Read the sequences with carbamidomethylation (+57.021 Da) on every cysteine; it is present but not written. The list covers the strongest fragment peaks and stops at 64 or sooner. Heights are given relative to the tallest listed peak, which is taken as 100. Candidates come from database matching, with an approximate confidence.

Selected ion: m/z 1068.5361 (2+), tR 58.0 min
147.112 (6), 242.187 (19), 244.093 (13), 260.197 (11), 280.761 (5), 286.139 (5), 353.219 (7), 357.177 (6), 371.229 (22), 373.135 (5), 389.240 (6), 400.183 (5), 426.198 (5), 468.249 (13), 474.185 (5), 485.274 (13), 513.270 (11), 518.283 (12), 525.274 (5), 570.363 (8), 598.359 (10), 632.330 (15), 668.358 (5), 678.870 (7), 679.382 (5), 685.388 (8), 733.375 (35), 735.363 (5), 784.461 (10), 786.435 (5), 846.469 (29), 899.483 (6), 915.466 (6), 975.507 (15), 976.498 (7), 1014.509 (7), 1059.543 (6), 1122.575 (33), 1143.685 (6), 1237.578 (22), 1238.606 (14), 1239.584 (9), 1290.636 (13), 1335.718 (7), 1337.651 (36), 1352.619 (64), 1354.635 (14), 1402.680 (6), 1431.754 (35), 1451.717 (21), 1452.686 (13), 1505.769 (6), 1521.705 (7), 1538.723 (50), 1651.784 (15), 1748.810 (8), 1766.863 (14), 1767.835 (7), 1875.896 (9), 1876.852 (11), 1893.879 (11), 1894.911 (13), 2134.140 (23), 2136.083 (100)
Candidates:
1. LKENLSVDDFELTNEEIK, 99%
Elemental formula: C93H150N22O35
Precursor error: -2.7 ppm
Matched intensity: 70%
Organism: Candida albicans
Stretches of unproven order: L1-K2
Labelled peaks:
mz,ion
2136.083,parent
1352.619,y11
1538.723,y13
733.375,y6
1122.575,y9
846.469,y7
1237.578,y10
371.229,b3
1451.717,y12
242.187,b2
975.507,y8
1651.784,y14
632.330,y5
1894.911,y16
1290.636,b11
468.249,b4-NH3
244.093,EN internal
485.274,b4
518.283,y4
260.197,y2
1876.852,b16
784.461,b7
598.359,b5
570.363,a5
685.388,b6
1748.810,y15-NH3
353.219,b3-H2O
1521.705,y13-NH3
1014.509,b9
357.177,ENL internal
899.483,b8
147.112,y1
389.240,y3
1059.543,parent-H2O 2+
373.135,NEE internal
474.185,TNEE internal
668.358,b6-NH3

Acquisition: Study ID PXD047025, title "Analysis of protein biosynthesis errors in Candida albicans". The analysed material came from Candida albicans. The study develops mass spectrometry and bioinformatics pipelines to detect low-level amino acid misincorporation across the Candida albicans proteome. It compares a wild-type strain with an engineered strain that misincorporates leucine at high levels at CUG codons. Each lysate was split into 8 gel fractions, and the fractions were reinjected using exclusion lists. Sample details: strain: T0; genotype: wild type; material: cells; medium: YPD; time: exponential phase (OD 1.0-1.5). The digest was prepared with trypsin. MS/MS acquired on Q Exactive.